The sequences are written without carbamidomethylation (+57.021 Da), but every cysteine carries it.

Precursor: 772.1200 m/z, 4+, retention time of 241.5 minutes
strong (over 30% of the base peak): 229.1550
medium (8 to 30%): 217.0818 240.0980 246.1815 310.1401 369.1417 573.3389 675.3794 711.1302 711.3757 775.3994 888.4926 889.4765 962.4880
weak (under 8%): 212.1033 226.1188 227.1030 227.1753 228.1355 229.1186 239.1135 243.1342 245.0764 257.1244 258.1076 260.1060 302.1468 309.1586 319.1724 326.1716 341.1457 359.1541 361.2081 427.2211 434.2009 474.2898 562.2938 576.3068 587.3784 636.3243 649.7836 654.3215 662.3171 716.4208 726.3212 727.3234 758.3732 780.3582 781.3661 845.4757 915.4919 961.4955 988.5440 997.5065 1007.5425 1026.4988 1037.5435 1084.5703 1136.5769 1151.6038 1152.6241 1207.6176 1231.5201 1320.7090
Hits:
1. EQEMTEMRDVMQQQLAEYQELLDVK at M+1 (confidence 85%)
Modified residues: none; Monoisotopic mass: 3083.4250 Da; Backbone bonds with an ion: 10 of 24; Protein match: Lamin-B2 (LMNB2, Q03252); Protein positions: 357-381; Measured neutral mass: 3084.451 Da (M+1 peak); Order taken from the database: E1-Q2, E3-Q14, Y18-Q19, V24-K25
Fragment annotation: 227.1753 [int(LL)] | 229.1186 [int(LD)] | 229.1550 [y2-NH3] | 240.0980 [b2-H2O] | 243.1342 [int(EL)] | 246.1815 [y2] | 257.1244 [int(QQ)] | 258.1076 [b2] | 260.1060 [int(MQ)] | 359.1541 [a3] | 361.2081 [y3] | 369.1417 [b3-H2O] | 474.2898 [y4] | 587.3784 [y5] | 716.4208 [y6] | 1007.5425 [y8] | 1136.5769 [y9] | 1207.6176 [y10] | 1231.5201 [b10-H2O] | 1320.7090 [y11]
Probably mixed in: DEPPQSPWDRVKDLATVYVDVLKDSGR, charge 4, m/z 772.15; its peaks: 245.0764 [b2] | 319.1724 [y3] | 434.2009 [y4] | 562.2938 [y5] | 675.3794 [y6] | 889.4765 [y8] | 988.5440 [y9] | 1151.6038 [y10]

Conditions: The sample comes from Homo sapiens. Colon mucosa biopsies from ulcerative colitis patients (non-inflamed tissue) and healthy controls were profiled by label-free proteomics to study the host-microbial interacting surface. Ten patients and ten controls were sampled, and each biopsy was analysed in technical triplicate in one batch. Experimental condition: material: colon mucosa biopsy (sigmoid); clinical group: ulcerative colitis (non-inflamed tissue); method: nanoLC C18, Q Exactive Plus, positive DDA, label-free. Proteins were proteolysed with trypsin. The method of fragmentation was HCD.